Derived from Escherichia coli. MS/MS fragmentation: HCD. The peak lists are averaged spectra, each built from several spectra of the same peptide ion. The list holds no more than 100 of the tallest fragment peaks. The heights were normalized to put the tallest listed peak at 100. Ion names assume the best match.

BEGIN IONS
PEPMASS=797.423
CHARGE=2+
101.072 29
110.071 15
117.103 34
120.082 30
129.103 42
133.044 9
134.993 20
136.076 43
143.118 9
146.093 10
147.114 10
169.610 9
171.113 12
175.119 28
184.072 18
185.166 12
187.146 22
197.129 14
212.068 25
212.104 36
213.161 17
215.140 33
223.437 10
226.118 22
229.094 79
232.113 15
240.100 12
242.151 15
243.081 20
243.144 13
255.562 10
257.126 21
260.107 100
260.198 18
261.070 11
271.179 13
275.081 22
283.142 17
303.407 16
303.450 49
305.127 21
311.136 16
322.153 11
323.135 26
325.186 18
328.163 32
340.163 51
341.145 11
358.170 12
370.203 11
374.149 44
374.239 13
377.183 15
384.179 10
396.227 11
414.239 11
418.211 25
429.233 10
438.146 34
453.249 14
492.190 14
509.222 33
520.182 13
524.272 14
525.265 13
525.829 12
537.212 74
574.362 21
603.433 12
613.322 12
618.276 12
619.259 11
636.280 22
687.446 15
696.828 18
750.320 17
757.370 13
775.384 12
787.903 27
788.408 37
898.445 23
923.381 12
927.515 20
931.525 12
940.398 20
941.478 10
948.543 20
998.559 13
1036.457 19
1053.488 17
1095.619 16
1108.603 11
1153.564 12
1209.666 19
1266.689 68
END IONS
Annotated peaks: 260.20 [y2], 374.24 [y3], 574.36 [y5], 687.45 [y6], 948.54 [y9], 1095.62 [y10], 1209.67 [y11], 1266.69 [y12], 229.09 [b2], 328.16 [b3], 931.53 [y9-NH3], 212.07 [b2-NH3], 311.14 [b3-NH3], 788.41 [precursor-H2O++], 418.21 [internal VGNF], 120.08 [imm(F)]
Assignment: NNVGNFGGFLSINKL
ID confidence: firm
Chemical formula: C72H112N20O21; Share of listed intensity explained: 22%; Residues the ladder does not order: G7-F9, S11-I12, K14-L15